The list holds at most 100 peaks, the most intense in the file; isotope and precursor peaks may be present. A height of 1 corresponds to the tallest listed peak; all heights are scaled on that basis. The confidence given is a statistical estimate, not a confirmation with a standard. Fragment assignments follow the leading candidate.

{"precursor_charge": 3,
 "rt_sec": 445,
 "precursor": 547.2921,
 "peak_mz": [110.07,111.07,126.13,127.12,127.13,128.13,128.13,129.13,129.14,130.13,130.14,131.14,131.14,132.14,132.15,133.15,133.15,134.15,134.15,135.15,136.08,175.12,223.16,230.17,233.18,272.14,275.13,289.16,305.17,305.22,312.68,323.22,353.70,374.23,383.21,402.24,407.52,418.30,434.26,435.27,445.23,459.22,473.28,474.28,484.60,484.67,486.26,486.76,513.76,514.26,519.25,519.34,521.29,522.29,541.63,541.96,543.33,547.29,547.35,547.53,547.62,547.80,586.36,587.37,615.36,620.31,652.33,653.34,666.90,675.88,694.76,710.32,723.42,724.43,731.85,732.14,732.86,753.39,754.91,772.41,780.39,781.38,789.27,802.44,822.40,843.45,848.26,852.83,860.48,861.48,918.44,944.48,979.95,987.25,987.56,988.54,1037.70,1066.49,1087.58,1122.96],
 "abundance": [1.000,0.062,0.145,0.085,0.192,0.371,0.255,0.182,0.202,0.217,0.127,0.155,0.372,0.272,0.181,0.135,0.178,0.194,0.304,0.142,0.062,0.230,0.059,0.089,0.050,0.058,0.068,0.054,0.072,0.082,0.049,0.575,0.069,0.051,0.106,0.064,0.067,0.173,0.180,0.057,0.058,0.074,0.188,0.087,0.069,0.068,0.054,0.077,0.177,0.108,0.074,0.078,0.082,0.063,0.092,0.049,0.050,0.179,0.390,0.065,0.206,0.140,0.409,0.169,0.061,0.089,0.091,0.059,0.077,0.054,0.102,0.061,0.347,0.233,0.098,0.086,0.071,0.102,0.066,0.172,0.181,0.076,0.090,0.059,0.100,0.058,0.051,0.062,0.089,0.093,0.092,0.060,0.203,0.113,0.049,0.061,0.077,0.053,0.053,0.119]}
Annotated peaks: 110.07 -> imm. H, 111.07 -> imm. H isotope, 126.13 -> reporter ion, 127.12 -> reporter ion, 127.13 -> reporter ion, 128.13 -> reporter ion, 128.13 -> reporter ion, 129.13 -> reporter ion, 129.14 -> reporter ion, 130.13 -> reporter ion, 130.14 -> reporter ion, 131.14 -> reporter ion, 131.14 -> reporter ion, 132.14 -> reporter ion, 132.15 -> reporter ion, 133.15 -> reporter ion, 133.15 -> reporter ion, 134.15 -> reporter ion, 134.15 -> reporter ion, 135.15 -> reporter ion, 175.12 -> y1, 272.14 -> y2-NH3, 289.16 -> y2, 305.22 -> tag ion, 353.70 -> y6-NH3++, 402.24 -> y3, 459.22 -> b5++, 473.28 -> y4, 474.28 -> y4 isotope, 486.26 -> y8-NH3++, 519.25 -> b6-NH3++, 521.29 -> b2, 547.29 -> precursor+++, 547.62 -> precursor+++ isotope, 586.36 -> y5, 587.37 -> y5 isotope, 652.33 -> b3, 653.34 -> b3 isotope, 723.42 -> y6, 724.43 -> y6 isotope, 780.39 -> b4, 843.45 -> y7-NH3, 860.48 -> y7, 861.48 -> y7 isotope, 988.54 -> y8
Possible identities:
1) [+304.2071]-DTMQHHLALNR, probability 99%
Mods: a TMTpro tag on the N-terminus; Molecular formula: C63[13C]7H115N21[15N]2O20S; Calculated monoisotopic mass: 1638.8585 Da; Intensity explained: 60%; Backbone bonds with an ion: 9 of 10; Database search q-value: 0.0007; Organism: Homo sapiens; Neutral mass: 1638.854 Da; Order not shown by the fragments: D1-T2

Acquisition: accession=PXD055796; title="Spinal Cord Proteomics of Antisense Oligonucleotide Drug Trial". This sample is of Homo sapiens origin. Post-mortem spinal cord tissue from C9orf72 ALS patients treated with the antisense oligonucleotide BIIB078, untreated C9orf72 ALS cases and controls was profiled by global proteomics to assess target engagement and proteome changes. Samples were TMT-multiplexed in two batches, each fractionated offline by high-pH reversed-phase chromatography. Recorded for this sample: run type: fraction series; material: spinal cord tissue; extract: high-pH reversed-phase peptide fraction; fraction: 49. Cleavage enzyme: trypsin. Recorded with HCD fragmentation (instrument: Orbitrap Astral).